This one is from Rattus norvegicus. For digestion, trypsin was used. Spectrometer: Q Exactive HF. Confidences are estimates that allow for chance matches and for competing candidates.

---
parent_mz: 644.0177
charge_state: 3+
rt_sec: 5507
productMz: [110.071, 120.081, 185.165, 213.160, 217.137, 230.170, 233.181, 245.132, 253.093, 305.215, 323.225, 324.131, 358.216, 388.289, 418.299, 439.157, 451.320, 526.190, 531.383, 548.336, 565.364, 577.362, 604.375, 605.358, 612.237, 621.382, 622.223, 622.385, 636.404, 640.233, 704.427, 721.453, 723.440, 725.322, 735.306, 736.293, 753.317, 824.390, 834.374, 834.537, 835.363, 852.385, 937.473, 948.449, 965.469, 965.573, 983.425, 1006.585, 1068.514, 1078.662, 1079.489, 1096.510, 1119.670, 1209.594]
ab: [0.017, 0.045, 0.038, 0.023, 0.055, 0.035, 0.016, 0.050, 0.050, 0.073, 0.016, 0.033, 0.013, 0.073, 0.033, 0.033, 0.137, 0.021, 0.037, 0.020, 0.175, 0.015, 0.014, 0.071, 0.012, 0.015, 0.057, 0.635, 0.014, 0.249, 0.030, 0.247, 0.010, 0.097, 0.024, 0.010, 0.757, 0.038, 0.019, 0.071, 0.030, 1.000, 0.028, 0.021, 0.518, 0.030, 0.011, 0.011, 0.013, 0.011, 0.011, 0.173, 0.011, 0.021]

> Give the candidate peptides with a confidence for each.
DHADSNIVIMLVGNK[TMTpro] (near certain, 99%)

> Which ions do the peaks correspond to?
451.320: y1
565.364: y2
622.385: y3
721.453: y4
834.537: y5
965.573: y6
1078.662: y7
253.093: b2
324.131: b3
439.157: b4
526.190: b5
640.233: b6
753.317: b7
852.385: b8
965.469: b9
1096.510: b10
1209.594: b11
548.336: y2-17
604.375: y3-18
605.358: y3-17
704.427: y4-17
622.223: b6-18
735.306: b7-18
736.293: b7-17
834.374: b8-18
835.363: b8-17
948.449: b9-17
1079.489: b10-17
612.237: a6
725.322: a7
824.390: a8
937.473: a9
1068.514: a10
185.165: internal IV-28
213.160: internal IV
217.137: internal IM-28
245.132: internal IM
358.216: internal IML
110.071: imm. H
305.215: intact tag

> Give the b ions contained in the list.
b2, b3, b4, b5, b6, b7, b8, b9, b10 and b11.

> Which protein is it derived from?
Ras-related protein Rab-11A (Rab11a, P62494), residues 111 to 125 (not unique: other genes encoding it, 1).

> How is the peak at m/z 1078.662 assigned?
The ion y7 gives the peak at m/z 1078.662; it corresponds to the last 7 residues (IMLVGNK), charge 1+.

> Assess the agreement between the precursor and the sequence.
The calculated value is m/z 644.0178, and the resulting error is -0.1 ppm.